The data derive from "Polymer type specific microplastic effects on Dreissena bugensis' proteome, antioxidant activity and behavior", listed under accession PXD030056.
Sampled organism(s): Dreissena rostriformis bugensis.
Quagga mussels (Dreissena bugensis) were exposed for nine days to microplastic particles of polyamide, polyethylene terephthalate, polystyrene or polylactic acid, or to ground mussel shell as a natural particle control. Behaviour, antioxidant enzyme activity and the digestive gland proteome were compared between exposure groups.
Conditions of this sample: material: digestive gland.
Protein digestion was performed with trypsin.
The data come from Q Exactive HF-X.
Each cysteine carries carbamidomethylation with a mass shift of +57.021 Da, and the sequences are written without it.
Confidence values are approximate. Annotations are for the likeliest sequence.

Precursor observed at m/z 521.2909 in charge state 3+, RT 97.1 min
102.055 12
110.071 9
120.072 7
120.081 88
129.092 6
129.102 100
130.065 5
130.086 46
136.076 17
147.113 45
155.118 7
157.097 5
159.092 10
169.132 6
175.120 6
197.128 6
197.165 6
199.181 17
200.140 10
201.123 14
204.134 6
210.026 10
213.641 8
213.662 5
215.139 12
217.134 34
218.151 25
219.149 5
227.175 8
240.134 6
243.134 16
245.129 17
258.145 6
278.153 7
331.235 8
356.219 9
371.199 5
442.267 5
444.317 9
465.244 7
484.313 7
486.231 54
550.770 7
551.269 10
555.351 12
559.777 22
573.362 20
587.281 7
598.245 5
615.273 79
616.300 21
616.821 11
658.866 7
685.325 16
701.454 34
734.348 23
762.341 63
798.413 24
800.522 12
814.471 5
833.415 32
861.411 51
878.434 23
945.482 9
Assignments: nothing assigned
First choice: no peptide assigned
Precursor neutral mass: 1560.851 Da